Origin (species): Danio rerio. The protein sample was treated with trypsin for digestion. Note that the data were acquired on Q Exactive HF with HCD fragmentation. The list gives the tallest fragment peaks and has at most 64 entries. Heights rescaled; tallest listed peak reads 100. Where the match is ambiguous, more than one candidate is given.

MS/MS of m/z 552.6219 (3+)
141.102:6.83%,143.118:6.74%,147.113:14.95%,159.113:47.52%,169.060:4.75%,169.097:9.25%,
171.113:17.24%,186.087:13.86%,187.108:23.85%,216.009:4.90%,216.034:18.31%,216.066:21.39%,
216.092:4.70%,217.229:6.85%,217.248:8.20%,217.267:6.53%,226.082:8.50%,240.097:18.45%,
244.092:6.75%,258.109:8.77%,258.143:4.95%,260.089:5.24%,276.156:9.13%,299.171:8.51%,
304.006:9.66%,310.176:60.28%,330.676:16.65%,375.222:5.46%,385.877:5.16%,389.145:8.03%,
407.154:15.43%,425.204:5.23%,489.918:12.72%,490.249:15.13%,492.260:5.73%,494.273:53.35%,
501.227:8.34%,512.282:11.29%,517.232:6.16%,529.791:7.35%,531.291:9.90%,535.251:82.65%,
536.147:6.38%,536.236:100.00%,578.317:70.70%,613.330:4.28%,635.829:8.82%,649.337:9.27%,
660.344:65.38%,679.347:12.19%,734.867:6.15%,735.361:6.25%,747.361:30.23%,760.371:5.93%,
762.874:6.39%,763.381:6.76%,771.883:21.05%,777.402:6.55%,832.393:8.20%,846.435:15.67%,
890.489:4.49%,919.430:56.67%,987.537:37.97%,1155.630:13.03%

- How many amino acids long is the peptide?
  It contains 15 residues.

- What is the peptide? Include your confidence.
  LGQSDPAPLQHHVEK, firm, 99%

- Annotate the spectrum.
  143.12 (a2), 147.11 (y1), 171.11 (b2), 258.14 (y2-H2O), 276.16 (y2), 299.17 (b3), 375.22 (y3), 494.27 (y8^2+), 501.23 (b5), 512.28 (y4), 529.79 (y9^2+), 578.32 (y10^2+), 635.83 (y11^2+), 649.34 (y5), 679.35 (y12^2+), 734.87 (y13-NH3^2+), 760.37 (y6-NH3), 762.87 (y14-H2O^2+), 763.38 (y14-NH3^2+), 771.88 (y14^2+), 777.40 (y6), 890.49 (y7), 987.54 (y8), 1155.63 (y10)

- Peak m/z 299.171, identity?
  The signal at m/z 299.171 corresponds to b3, namely the first 3 residues (LGQ), charge 1+.

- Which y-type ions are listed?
  y1, y2, y3, y4, y5, y6, y7, y8, y9, y10, y11, y12 and y14.